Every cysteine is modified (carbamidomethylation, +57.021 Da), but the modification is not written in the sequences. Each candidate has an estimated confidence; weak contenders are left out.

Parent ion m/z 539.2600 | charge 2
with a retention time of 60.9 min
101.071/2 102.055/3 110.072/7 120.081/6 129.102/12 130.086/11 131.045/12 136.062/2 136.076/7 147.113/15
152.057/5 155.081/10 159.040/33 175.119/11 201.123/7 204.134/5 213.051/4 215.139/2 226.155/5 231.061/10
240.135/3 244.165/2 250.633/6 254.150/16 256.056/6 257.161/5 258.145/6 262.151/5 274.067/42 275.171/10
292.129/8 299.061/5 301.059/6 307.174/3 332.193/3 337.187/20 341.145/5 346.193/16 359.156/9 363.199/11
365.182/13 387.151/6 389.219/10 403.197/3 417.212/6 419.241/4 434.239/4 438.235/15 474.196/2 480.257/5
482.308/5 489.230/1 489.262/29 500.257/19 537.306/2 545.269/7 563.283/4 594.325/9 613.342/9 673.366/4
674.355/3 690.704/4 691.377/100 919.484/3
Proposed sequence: (carb)-DDLPGVYQK, probability 90%
Modified residues: carbamylation on the N-terminus; Calculated monoisotopic mass: 1076.5138 Da; Mass error: -7.8 ppm; Explained intensity: 59%; Cleavages seen: 8 of 8; Protein match: Superkiller complex protein 3 (SKIC3, Q6PGP7); Location: 94-102; Neutral mass: 1076.505 Da; Order not fixed by the main ion series: none
What each peak is: y6 at 691.38 | b2 at 274.07 | b1 at 159.04 | y6(2+) at 346.19 | PGV internal at 254.15 | y1 at 147.11 | y3 at 438.24 | a1 at 131.05 | y1-18 at 129.10 | y1-17 at 130.09 | PG internal at 155.08 | y2 at 275.17 | y5 at 594.33 | a3 at 359.16 | YQ internal at 292.13 | PGVYQ internal at 545.27 | imm(Y) at 136.08 | b2-18 at 256.06 | PGVY internal at 417.21 | b3 at 387.15 | y2-17 at 258.15 | y2-18 at 257.16 | y6-17 at 674.36 | y8 at 919.48 | imm(Q) at 101.07 | y4 at 537.31

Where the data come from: This one is from Homo sapiens. Conditions of this sample: method: Q Exactive. Cleavage enzyme: trypsin. Fragmented by HCD.